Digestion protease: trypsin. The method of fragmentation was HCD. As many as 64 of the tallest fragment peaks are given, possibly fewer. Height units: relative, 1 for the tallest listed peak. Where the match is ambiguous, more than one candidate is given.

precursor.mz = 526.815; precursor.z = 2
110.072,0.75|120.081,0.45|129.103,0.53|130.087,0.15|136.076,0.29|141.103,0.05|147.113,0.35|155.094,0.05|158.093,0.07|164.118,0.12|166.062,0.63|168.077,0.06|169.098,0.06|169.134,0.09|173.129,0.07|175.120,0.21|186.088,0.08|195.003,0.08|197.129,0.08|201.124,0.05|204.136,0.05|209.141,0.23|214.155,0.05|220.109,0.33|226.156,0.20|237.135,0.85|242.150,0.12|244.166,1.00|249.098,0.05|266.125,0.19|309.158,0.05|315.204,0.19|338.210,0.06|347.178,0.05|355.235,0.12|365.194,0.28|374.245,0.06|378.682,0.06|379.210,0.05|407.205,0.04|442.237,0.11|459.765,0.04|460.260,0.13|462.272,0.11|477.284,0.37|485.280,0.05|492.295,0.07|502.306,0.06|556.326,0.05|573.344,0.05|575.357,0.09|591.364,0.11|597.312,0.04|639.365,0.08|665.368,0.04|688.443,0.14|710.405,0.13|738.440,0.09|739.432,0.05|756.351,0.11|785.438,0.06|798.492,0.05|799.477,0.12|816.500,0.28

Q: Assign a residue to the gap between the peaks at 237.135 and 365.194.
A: The gap equals 128.059 and corresponds to glutamine (Q), which has a residue mass of 128.059.

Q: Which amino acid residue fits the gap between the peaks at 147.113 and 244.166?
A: The peaks are 97.053 apart, matching proline (P) with residue mass 97.053.

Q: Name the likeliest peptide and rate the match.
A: VHQLLFAPK (confident)

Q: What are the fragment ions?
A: 244.166 y(2)+, 237.135 b(2)+, 110.072 immonium H, 129.103 y(1)-H2O+, 120.081 immonium F, 477.284 y(8)++, 147.113 y(1)+, 365.194 b(3)+, 816.500 y(7)+, 209.141 a(2)+, 226.156 y(2)-H2O+, 266.125 int. HQ, 315.204 y(3)+, 130.087 y(1)-NH3+, 688.443 y(6)+, 355.235 int. QLL, 242.150 int. QL, 799.477 y(7)-NH3+, 462.272 y(4)+, 591.364 b(5)+, 575.357 y(5)+, 492.295 int. HQLL, 502.306 int. QLLF, 169.098 int. AP, 374.245 int. LLF, 141.103 int. AP-CO, 379.210 int. HQL, 214.155 int. QL-CO

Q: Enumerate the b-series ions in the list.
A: b2, b3 and b5.

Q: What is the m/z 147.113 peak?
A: Ion: y(1)+. m/z: 147.113. Corresponds to the last residue (K), charge 1+.

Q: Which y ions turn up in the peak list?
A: y1, y2, y3, y4, y5, y6, y7 and y8.

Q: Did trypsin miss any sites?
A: No site was missed.